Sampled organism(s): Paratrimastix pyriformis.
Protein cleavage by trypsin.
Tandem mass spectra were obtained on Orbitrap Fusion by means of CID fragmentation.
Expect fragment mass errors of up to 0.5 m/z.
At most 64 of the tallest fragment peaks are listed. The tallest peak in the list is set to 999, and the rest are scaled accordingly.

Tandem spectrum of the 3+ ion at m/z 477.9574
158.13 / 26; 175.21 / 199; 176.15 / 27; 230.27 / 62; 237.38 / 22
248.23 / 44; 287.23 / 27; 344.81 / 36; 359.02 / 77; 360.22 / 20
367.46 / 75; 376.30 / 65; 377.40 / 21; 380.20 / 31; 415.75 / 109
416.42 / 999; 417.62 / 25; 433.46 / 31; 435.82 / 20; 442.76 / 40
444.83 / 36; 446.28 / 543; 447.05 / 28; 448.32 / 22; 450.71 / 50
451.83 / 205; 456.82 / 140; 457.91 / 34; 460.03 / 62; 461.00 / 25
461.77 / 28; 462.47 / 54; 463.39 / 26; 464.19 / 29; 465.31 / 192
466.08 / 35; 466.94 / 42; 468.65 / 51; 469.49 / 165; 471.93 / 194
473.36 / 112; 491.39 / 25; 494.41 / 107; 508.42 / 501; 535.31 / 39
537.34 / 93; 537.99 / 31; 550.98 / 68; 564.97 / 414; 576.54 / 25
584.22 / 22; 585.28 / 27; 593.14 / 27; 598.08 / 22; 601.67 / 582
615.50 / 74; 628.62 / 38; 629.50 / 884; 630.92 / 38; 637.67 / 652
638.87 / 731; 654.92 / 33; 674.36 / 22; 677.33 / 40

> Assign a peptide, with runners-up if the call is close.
{"[+229.1629]-EK[+229.1629]DAIIER": "very likely, 95%"}

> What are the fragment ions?
mz,ion
175.21,y1
416.42,b3^2
451.83,b4^2
508.42,b5^2
537.34,y7^2
564.97,b6^2
601.67,y5
629.50,b7^2

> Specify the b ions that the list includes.
b3, b4, b5, b6 and b7.